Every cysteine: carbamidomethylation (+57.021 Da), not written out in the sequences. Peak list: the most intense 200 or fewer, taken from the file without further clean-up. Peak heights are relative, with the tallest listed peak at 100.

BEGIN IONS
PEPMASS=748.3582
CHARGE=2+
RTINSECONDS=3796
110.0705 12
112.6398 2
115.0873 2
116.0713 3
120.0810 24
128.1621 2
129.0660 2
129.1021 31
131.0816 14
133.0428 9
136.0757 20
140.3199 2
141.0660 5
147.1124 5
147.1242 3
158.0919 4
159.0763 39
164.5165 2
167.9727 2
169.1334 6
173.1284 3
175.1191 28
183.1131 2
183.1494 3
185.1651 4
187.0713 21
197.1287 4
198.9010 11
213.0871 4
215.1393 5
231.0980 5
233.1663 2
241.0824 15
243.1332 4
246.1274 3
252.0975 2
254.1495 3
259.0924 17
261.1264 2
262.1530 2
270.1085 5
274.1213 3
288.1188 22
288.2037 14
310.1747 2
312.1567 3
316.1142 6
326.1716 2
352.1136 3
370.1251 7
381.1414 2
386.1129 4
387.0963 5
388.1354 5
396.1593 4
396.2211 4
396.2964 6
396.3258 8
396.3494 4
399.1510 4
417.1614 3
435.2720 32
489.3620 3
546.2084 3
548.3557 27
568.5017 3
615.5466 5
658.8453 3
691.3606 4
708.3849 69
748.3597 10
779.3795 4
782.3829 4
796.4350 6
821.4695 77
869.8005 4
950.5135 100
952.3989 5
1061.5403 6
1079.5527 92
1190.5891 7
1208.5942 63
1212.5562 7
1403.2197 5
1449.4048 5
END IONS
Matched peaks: Imm-F at 120.0810 | a2 at 131.0816 | Imm-C(cam) at 133.0428 | b2-H2O at 141.0660 | y1-NH3 at 158.0919 | b2 at 159.0763 | y1 at 175.1191 | int. GE at 187.0713 | int. EL-CO at 215.1393 | int. EE-CO at 231.0980 | int. EE-H2O at 241.0824 | int. EL at 243.1332 | int. LC-CO at 246.1274 | int. EE at 259.0924 | b3-H2O at 270.1085 | int. LC at 274.1213 | b3 at 288.1188 | y2 at 288.2037 | int. GEE at 316.1142 | int. EEE-H2O at 370.1251 | int. EEE at 388.1354 | b4-H2O at 399.1510 | b4 at 417.1614 | y3 at 435.2720 | b5 at 546.2084 | y4 at 548.3557 | y5-NH3 at 691.3606 | y5 at 708.3849 | prec²⁺ at 748.3597 | y6 at 821.4695 | y7 at 950.5135 | y8-H2O at 1061.5403 | y8 at 1079.5527 | y9-H2O at 1190.5891 | y9 at 1208.5942
Assignment: TGEEEELCIFLR - 99%
PTMs: only the fixed ones
Elemental formula: C64H102N16O23S
Monoisotopic mass: 1494.7024 Da
Precursor error: -0.4 ppm
Matched intensity: 76%
Cleavages seen: 10 of 11
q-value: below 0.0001
Measured neutral mass: 1494.702 Da

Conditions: The sample material stems from Schistosoma mansoni. The sample: material: esophageal fragment; time: adult, 45 days after mouse infection. The peptides result from digestion with trypsin.